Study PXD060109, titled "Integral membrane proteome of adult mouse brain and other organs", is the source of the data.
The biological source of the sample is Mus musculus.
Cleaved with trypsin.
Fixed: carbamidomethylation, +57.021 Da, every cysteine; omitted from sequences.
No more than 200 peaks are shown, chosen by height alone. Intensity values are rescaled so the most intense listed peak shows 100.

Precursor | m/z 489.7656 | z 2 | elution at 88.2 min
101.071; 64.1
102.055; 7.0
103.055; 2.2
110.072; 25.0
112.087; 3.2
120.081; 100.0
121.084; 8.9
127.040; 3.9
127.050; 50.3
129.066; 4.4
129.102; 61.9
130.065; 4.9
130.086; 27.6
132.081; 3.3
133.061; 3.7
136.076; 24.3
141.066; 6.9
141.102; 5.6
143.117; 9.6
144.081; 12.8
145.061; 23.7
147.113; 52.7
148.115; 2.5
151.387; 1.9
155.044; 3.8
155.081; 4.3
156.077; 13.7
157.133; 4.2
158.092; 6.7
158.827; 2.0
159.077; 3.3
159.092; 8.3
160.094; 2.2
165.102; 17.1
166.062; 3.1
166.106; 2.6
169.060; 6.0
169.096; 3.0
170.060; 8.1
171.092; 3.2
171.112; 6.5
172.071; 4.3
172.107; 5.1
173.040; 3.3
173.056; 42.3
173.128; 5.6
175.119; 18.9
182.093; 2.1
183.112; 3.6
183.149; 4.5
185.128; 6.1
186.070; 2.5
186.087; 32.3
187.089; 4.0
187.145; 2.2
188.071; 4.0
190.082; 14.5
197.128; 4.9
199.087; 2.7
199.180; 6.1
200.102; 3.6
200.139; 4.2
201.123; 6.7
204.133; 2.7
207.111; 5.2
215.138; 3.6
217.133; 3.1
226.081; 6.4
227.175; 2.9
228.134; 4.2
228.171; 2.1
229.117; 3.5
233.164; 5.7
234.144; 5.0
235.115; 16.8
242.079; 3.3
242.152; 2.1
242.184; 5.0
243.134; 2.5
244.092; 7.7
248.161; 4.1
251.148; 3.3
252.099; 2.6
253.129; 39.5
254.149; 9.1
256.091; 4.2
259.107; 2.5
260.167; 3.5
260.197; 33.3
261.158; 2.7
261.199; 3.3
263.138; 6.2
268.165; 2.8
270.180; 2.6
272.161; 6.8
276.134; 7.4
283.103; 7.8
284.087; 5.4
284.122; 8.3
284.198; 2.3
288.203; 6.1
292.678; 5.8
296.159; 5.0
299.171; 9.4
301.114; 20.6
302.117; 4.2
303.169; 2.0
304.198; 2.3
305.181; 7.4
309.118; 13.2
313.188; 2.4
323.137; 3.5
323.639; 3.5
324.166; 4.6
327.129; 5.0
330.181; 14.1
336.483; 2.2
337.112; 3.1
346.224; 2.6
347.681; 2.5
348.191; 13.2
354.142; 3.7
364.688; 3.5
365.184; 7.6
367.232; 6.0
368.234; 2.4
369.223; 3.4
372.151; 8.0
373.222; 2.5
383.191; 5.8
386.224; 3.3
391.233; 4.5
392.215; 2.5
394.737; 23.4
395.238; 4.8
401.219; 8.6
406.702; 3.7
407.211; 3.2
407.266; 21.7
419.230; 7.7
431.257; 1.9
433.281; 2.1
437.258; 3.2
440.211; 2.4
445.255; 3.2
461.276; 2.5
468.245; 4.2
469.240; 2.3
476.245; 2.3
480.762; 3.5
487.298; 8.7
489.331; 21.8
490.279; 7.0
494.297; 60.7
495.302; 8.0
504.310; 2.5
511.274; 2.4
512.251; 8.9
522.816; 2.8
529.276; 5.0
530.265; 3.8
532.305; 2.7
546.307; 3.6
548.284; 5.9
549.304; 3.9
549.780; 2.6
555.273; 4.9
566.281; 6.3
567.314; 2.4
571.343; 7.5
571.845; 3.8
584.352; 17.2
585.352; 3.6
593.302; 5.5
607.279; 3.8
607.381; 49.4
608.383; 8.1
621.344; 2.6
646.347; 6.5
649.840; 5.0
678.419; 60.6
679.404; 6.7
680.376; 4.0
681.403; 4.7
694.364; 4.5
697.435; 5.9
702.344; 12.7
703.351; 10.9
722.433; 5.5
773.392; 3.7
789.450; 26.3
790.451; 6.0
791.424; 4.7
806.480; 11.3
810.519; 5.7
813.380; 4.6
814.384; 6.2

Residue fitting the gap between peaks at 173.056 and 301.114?
gap=128.058; residue=glutamine (Q); residue mass=128.059

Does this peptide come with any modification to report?
No reportable modification.

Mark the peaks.
* 147.11 = y1
* 260.20 = y2
* 407.27 = y3
* 494.30 = y4
* 607.38 = y5
* 304.20 = y5^2
* 678.42 = y6
* 806.48 = y7
* 173.06 = b2
* 301.11 = b3
* 372.15 = b4
* 129.10 = y1-18
* 130.09 = y1-17
* 242.18 = y2-18
* 789.45 = y7-17
* 394.74 = y7-18^2
* 155.04 = b2-18
* 283.10 = b3-18
* 284.09 = b3-17
* 354.14 = b4-18
* 145.06 = a2
* 480.76 = parent-18^2
* 157.13 = int AL-28
* 172.11 = int QA-28
* 173.13 = int LS-28
* 183.11 = int LS-18
* 185.13 = int AL
* 200.10 = int QA
* 201.12 = int LS
* 233.16 = int FL-28
* 244.09 = int DQ
* 254.15 = int ALS-18
* 261.16 = int FL
* 272.16 = int ALS
* 313.19 = int QAL
* 330.18 = int LSF-18
* 348.19 = int LSF
* 419.23 = int ALSF
* 461.28 = int LSFL
* 101.07 = immonium Q
* 120.08 = immonium F
* 121.08 = immonium F 13C
* 148.12 = y1 13C
* 261.20 = y2 13C
* 302.12 = b3 13C
* 395.24 = y7-18^2 13C
* 495.30 = y4 13C
* 608.38 = y5 13C
* 790.45 = y7-17 13C

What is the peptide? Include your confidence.
  GDQALSFLK - 99%

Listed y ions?
y1, y2, y3, y4, y5, y6 and y7.

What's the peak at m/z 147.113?
You are looking at y1 at m/z 147.113, which corresponds to the last residue (K), charge 1+.

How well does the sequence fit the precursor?
Calculation gives m/z 489.7664, hence an error of -1.6 ppm.

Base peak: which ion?
m/z 120.081 is assigned as immonium F, that is, the immonium ion of phenylalanine.